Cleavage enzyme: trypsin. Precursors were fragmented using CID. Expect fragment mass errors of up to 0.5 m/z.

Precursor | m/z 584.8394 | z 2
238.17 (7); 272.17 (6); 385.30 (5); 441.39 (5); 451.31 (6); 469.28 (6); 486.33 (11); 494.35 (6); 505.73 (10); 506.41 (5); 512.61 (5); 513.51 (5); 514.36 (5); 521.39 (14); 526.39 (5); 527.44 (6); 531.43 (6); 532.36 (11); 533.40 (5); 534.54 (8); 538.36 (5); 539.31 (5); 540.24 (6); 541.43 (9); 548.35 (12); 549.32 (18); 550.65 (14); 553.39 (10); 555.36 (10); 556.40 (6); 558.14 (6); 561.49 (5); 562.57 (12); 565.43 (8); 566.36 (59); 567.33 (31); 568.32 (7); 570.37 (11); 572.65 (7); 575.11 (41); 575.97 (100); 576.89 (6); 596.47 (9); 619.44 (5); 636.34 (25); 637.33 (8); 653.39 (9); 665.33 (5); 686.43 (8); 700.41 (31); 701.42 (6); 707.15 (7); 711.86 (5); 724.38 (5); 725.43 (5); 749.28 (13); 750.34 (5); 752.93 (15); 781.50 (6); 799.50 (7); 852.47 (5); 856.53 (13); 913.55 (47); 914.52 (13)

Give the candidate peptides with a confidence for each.
[Formyl]-VKGGVDVTLPR - 90%

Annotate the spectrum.
* 238.17 = b2-H2O
* 272.17 = y2
* 385.30 = y3
* 451.31 = b5-H2O
* 486.33 = y4
* 521.39 = y10(2+)
* 566.36 = b6-H2O
* 575.97 = p-H2O(2+)
* 665.33 = b7-H2O
* 700.41 = y6
* 701.42 = y6 13C
* 781.50 = y7-H2O
* 799.50 = y7
* 856.53 = y8
* 913.55 = y9
* 914.52 = y9 13C

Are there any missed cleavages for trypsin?
Yes: after K2 (1 in all).